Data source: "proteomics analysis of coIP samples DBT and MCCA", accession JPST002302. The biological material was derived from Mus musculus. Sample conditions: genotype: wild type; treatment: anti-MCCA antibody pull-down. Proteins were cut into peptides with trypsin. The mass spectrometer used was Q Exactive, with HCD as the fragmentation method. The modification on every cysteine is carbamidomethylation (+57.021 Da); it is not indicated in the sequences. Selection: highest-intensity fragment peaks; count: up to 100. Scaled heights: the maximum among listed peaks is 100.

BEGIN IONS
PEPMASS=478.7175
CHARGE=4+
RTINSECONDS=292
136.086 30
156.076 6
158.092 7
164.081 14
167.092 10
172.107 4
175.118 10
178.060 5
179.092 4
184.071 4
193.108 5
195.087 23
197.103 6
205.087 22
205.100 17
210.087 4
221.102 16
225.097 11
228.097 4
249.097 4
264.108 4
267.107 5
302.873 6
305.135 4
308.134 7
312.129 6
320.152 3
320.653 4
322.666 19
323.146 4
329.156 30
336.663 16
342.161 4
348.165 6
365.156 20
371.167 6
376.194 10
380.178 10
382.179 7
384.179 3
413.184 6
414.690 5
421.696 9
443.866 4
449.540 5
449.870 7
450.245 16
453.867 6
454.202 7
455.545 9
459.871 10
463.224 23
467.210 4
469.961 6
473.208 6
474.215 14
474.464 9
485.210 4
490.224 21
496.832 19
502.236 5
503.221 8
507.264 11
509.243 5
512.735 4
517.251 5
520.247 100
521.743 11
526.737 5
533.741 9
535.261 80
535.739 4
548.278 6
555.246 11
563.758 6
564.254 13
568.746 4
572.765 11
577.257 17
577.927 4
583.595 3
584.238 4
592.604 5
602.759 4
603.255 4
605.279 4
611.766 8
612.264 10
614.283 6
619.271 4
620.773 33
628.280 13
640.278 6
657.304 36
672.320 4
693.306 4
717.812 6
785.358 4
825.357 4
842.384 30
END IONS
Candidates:
1) [Delta:H(2)C(2)]-HGSGLGHSSSHGQHGSGSGR	80%
Precursor neutral mass: 1910.841 Da
Ions assigned: 136.086 a1, 158.092 y1-NH3, 164.081 b1, 167.092 int GH-CO, 175.118 y1, 193.108 a2, 195.087 int GH, 197.103 int HS-CO, 221.102 b2, 225.097 int HS, 308.134 b3, 312.129 int HSS, 320.152 y7-H2O++, 323.146 int HGQ, 329.156 y7++, 336.663 b7++, 365.156 b4, 376.194 y4, 380.178 b8++, 384.179 y8-H2O++, 413.184 y9-NH3++, 414.690 b9-H2O++, 421.696 y9++, 459.871 y14+++, 463.224 y5, 467.210 b10++, 474.215 precursor-H2O++++, 474.464 precursor-NH3++++, 490.224 y10++, 502.236 y6-H2O, 503.221 y6-NH3, 507.264 a6, 517.251 b6-H2O, 520.247 y6, 526.737 b11-H2O++, 533.741 y11++, 535.261 b6, 535.739 b11++, 555.246 b12-H2O++, 564.254 b12++, 568.746 y12-NH3++, 577.257 y12++, 583.595 y19+++, 611.766 y13-H2O++, 612.264 y13-NH3++, 619.271 b13-H2O++, 620.773 y13++, 628.280 b13++, 640.278 y7-NH3, 657.304 y7, 672.320 b7, 717.812 y15++, 785.358 y8, 825.357 y9-NH3, 842.384 y9